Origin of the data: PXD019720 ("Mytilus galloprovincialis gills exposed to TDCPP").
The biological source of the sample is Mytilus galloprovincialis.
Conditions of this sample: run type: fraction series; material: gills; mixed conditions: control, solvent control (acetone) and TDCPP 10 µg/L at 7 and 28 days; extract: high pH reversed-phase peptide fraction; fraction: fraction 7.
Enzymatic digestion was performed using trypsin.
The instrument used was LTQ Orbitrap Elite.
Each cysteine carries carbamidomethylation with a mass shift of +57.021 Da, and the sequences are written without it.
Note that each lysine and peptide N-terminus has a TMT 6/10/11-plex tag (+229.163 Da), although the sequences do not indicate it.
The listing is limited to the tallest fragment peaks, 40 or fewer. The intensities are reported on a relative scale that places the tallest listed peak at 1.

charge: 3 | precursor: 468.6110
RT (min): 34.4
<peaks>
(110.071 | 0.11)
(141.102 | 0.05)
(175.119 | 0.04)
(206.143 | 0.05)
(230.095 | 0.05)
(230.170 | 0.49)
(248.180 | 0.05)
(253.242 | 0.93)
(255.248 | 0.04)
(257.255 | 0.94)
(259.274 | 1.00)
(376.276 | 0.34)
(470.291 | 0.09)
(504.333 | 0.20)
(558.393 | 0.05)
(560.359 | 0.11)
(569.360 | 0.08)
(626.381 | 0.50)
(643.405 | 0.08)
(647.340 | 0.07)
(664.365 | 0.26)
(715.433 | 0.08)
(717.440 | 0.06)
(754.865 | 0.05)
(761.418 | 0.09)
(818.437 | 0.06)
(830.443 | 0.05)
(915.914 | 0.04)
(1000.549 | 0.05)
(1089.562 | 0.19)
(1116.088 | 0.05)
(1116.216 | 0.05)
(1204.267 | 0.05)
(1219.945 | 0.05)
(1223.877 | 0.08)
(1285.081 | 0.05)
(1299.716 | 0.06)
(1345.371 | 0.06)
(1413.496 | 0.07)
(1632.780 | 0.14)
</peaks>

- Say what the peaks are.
  376.276 → y1
504.333 → y2
664.365 → y3
761.418 → y4
818.437 → y5
643.405 → b4
647.340 → y3-NH3
1000.549 → y7-H2O
470.291 → b2-NH3
569.360 → b3-NH3
626.381 → b4-NH3
558.393 → a3
230.170 → tag ion

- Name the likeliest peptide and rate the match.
  RTVGPCQK
Estimated probability: 0.99